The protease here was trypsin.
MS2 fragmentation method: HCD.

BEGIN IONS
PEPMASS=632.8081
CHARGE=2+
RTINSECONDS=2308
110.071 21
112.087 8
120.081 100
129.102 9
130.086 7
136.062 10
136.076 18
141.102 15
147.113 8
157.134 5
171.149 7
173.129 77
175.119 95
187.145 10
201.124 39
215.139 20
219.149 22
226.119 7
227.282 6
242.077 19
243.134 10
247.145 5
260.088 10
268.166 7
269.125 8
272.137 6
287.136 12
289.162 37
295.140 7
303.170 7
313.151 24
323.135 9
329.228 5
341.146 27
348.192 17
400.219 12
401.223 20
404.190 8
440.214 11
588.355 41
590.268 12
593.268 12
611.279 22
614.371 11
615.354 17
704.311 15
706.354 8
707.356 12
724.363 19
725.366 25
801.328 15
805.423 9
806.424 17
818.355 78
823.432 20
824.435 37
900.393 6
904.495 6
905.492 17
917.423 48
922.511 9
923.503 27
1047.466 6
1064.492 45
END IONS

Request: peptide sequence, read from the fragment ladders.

With m/z 632.8081 and charge 2+, the precursor has a neutral mass of 1263.602 Da.

y series read C-terminus first; origin at water plus a proton (19.018):
y1 175.119: +156.101 = R
y2 289.162: +114.043 = N
y3 404.190: +115.028 = D
y4 590.268: +186.078 = W
y5 704.311: +114.043 = N
y6 818.355: +114.044 = N
y7 917.423: +99.068 = V
y8 1064.492: +147.069 = F
The whole peptide (MH+) lies 200.12 above the last y ion, matching maybe L/I + S, or T + V; order not shown

b ions read from the N-terminal end; the starting point is a proton (1.007):
b2 201.124: +200.117 = maybe L/I + S, or T + V; order not shown
b3 348.192: +147.068 = F

The steps fix <gap 200.117>FVNNWDNR, where a mass stands for residues that they leave open.

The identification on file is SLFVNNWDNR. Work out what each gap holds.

200.117 Da is SL, whose residues add up to 200.116.
The whole peptide comes to 1263.600 Da, against 1263.602 measured.

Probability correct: 0.99
Peak annotations:
ion	m/z
Imm-R-NH3	112.087
Imm-F	120.081
a2	173.129
y1	175.119
b2	201.124
int(FV-CO)	219.149
int(FV)	247.145
y2-NH3	272.137
y2	289.162
b3	348.192
y3	404.190
y4	590.268
y5	704.311
y6-NH3	801.328
y6	818.355
y7-NH3	900.393
y7	917.423
y8-NH3	1047.466
y8	1064.492